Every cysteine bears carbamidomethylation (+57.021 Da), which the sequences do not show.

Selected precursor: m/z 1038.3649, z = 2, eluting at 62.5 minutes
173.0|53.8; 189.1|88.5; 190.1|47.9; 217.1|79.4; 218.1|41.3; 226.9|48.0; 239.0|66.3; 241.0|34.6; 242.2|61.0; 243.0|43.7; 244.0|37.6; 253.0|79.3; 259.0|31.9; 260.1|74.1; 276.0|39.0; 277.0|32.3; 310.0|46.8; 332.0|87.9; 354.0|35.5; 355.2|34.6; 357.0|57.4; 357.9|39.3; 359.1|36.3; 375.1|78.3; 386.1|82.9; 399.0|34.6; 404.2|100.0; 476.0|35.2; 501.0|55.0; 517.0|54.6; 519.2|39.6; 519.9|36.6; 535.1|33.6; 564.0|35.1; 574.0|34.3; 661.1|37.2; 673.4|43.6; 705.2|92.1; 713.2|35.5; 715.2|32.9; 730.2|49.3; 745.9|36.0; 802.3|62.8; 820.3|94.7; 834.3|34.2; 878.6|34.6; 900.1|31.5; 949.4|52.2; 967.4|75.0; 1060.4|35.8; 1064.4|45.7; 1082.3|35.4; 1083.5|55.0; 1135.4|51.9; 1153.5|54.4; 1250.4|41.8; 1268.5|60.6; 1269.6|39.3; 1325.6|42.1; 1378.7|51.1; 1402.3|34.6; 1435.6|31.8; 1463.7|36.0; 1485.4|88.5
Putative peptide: SEDGSDCGDADFDWDHTF - 99%
Molecular formula: C86H110N22O37S; Theoretical neutral mass: 2074.7123 Da; Precursor error: +1.4 ppm; Bond coverage: 12 of 17; Observed mass: 2074.715 Da; Peptide ends: one end was not made by the enzyme
Peak annotations: 404.2 = y3 | 820.3 = y6 | 705.2 = y5 | 1485.4 = y12 | 189.1 = a2 | 332.0 = b3 | 217.1 = b2 | 967.4 = y7 | 1268.5 = y10 | 1153.5 = y9 | 1325.6 = y11 | 519.2 = y4 | 1269.6 = y10 isotope | 1082.3 = y8

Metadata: Peptides were generated by digestion with trypsin. Frag. method: HCD. Low-resolution MS/MS; allow 0.5 m/z on fragment masses.